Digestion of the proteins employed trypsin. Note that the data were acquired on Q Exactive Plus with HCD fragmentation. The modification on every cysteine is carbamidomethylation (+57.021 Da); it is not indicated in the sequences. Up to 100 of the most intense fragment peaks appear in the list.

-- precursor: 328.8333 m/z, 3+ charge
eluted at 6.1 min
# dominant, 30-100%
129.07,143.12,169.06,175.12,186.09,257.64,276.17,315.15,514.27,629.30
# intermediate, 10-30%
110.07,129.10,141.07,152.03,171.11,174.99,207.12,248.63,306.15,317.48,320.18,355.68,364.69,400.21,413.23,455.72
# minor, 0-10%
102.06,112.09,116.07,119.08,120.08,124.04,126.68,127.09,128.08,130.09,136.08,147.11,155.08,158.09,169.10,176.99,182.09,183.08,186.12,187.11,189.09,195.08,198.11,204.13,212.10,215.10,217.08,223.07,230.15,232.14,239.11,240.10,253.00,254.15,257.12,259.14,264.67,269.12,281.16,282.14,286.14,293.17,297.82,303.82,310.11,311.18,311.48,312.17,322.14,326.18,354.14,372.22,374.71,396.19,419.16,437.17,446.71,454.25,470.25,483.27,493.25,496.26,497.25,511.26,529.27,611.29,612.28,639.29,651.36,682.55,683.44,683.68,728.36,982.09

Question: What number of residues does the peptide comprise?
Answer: It contains 9 residues.

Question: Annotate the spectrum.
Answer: 175.12 y1 +R, 276.17 y2 +T, 413.23 y3 +H, 207.12 y3^2, 514.27 y4 +T, 257.64 y4^2, 629.30 y5 +D, 315.15 y5^2, 728.36 y6 +V, 364.69 y6^2, 400.21 y7^2 +A, 186.09 b2 +GQ, 257.12 b3 +A, 259.14 y2-NH3, 198.11 y3-H2O^2, 496.26 y4-H2O, 497.25 y4-NH3, 248.63 y4-H2O^2, 611.29 y5-H2O, 612.28 y5-NH3, 306.15 y5-H2O^2, 355.68 y6-H2O^2, 455.72 y8-NH3^2, 169.06 b2-NH3, 239.11 b3-H2O, 240.10 b3-NH3, 158.09 a2, 143.12 int(AV-CO), 171.11 int(AV), 187.11 int(VD-CO), 189.09 int(DT-CO), 215.10 int(VD), 217.08 int(DT), 354.14 int(DTH), 110.07 immonium H, 112.09 immonium R-NH3

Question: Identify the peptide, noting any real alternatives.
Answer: GQAVDTHTR
Certainty: 99%
Not ruled out: nothing close

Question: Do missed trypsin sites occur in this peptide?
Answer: Zero missed sites.

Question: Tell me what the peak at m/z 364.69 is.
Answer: The signal at m/z 364.69 is annotated y6^2: the last 6 residues (VDTHTR), charge 2+.

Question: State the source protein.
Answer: 2Fe-2S ferredoxin-type domain-containing protein (AXG93_2189s1160, A0A176WT78), residues 117 to 125 (shared; other genes: 1).

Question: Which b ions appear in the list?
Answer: b2 and b3.